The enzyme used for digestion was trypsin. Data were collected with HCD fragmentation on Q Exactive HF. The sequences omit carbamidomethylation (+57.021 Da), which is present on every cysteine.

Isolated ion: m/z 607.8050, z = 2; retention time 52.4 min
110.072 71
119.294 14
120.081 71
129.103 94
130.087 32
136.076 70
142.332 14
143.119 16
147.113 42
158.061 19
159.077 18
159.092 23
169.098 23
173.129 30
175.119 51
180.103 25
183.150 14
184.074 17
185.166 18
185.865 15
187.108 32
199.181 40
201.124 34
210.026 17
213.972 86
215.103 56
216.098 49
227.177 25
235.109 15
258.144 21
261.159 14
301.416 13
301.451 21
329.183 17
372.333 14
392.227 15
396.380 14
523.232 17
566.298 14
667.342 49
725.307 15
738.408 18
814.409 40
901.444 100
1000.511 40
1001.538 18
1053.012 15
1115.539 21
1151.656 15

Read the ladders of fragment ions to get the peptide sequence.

For precursor m/z 607.8050 and charge 2+: neutral mass 1213.595 Da.

y series, reading in from the C-terminus, initial value water plus a proton (19.018):
y1 175.119: +156.101 = R
y? 566.298: +391.179 = an unassigned stretch
y? 667.342: +101.044 = T
y? 814.409: +147.067 = F
y? 901.444: +87.035 = S
y? 1000.511: +99.067 = V
y? 1115.539: +115.028 = D
Remaining mass between the last y ion and MH+: 99.06 = V

The steps fix VDVSFT(391.179 Da)R, where a mass stands for residues that they leave open.

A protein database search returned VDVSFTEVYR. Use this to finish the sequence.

EVY weighs 391.174, for the gap of 391.179.
The peptide's calculated mass is 1213.598 Da.

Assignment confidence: very high, 99%
Ions assigned:
120.081 Imm-F
136.076 Imm-Y
175.119 y(1)
187.108 a(2)
215.103 b(2)
566.298 y(4)
667.342 y(5)
814.409 y(6)
901.444 y(7)
1000.511 y(8)
1115.539 y(9)